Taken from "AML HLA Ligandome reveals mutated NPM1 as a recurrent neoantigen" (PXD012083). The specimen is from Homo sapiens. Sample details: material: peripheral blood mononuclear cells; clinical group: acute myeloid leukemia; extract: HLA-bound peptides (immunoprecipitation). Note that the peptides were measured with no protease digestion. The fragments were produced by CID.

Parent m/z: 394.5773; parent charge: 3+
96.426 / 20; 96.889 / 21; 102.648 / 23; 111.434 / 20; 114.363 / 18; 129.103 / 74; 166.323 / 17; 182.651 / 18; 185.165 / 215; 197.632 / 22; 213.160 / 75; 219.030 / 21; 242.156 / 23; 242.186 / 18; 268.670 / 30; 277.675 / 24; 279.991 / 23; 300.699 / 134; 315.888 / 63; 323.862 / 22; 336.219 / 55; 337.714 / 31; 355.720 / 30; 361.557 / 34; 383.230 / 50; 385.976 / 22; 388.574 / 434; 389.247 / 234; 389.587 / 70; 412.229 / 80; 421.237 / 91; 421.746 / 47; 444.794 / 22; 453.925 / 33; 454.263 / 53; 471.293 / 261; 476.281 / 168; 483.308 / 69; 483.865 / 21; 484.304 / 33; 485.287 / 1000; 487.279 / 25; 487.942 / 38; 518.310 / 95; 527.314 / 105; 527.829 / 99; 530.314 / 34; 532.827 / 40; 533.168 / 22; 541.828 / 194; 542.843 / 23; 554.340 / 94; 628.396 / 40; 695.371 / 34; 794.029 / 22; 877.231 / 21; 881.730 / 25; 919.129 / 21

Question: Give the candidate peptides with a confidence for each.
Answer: VIKMGVAAHKK [high]

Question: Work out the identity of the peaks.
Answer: y(4) (483.308); y(4)(2+) (242.156); y(5) (554.340); y(5)(2+) (277.675); y(7)(2+) (355.720); y(8)(2+) (421.237); y(9)(2+) (485.287); y(9)(3+) (323.862); y(10)(2+) (541.828); y(10)(3+) (361.557); b(2) (213.160); b(9)(2+) (454.263); b(10)(2+) (518.310); y(1)-H2O (129.103); a(2) (185.165); precursor-H2O(3+) (388.574); internal-IK (242.186)